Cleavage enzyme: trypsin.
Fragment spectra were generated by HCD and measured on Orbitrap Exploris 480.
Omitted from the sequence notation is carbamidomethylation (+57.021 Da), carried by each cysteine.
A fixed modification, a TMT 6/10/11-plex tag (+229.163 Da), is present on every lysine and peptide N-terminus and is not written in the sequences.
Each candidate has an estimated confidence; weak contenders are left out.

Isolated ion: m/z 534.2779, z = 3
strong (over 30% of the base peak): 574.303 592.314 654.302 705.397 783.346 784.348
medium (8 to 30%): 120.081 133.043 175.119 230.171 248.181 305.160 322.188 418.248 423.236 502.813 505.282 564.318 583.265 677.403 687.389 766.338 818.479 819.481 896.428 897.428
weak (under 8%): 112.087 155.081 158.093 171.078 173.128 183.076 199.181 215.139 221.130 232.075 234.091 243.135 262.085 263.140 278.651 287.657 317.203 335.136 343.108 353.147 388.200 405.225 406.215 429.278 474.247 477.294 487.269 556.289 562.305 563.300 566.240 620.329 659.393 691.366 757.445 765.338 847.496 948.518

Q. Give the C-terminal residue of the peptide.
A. Arginine, R.

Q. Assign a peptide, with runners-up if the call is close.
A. STSSLLEACTFR (confident)

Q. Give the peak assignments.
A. [(112.087, "immonium R-NH3"), (120.081, "immonium F"), (133.043, "immonium C(cam)"), (158.093, "y1-NH3"), (175.119, "y1"), (215.139, "internal-LE-CO"), (230.171, "tag ion"), (232.075, "internal-AC"), (234.091, "internal-CT-CO"), (243.135, "internal-LE"), (262.085, "internal-CT"), (305.160, "y2-NH3"), (317.203, "b1"), (322.188, "y2"), (405.225, "y3-H2O"), (418.248, "b2"), (423.236, "y3"), (487.269, "b3-H2O"), (505.282, "b3"), (564.318, "a4"), (566.240, "y4-NH3"), (574.303, "b4-H2O"), (583.265, "y4"), (592.314, "b4"), (654.302, "y5"), (677.403, "a5"), (687.389, "b5-H2O"), (705.397, "b5"), (765.338, "y6-H2O"), (783.346, "y6"), (818.479, "b6"), (896.428, "y7")]

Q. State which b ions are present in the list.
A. b1, b2, b3, b4, b5 and b6.

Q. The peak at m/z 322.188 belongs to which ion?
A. At m/z 322.188: y2, corresponding to the last 2 residues (FR), charge 1+.